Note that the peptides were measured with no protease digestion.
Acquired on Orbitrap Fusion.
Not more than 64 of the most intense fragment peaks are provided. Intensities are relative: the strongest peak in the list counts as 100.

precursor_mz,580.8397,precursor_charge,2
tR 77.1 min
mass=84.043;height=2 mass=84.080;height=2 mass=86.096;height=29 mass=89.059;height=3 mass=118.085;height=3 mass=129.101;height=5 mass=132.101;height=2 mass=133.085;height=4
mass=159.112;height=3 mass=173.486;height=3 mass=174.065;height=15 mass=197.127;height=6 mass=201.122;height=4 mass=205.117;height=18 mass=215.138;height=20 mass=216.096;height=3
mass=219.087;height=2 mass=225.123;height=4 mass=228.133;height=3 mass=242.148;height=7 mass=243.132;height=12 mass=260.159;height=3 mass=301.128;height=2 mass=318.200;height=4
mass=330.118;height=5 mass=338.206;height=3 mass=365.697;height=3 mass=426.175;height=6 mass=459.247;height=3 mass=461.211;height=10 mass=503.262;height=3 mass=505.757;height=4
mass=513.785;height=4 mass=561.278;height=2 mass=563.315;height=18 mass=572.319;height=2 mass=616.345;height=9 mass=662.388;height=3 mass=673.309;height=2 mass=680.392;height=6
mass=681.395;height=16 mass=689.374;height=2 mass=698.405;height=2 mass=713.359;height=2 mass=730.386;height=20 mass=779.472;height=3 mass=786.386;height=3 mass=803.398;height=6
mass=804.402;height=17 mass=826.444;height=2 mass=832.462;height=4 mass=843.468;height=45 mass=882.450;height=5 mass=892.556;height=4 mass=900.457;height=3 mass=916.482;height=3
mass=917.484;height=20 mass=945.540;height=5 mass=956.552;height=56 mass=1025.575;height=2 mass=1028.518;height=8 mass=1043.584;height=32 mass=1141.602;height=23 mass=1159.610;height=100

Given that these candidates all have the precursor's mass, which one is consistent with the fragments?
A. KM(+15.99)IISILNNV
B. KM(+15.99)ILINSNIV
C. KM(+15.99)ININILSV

C, namely KM(+15.99)ININILSV.

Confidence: 99%
Peak assignments: b8 956.55 | b7 843.47 | b9 1043.58 | imm. L/I 86.10 | b6 730.39 | y2 205.12 | b5 616.35 | y3 318.20 | b8-CH4SO 892.56 | b9-NH3++ 513.79 | b6++ 365.70 | b4 503.26 | b7-CH4SO 779.47 | y1 118.09 | b6-NH3 713.36 | imm. K-NH3 84.08 | b7-NH3 826.44 | precursor-NH3++ 572.32 | b9-H2O 1025.58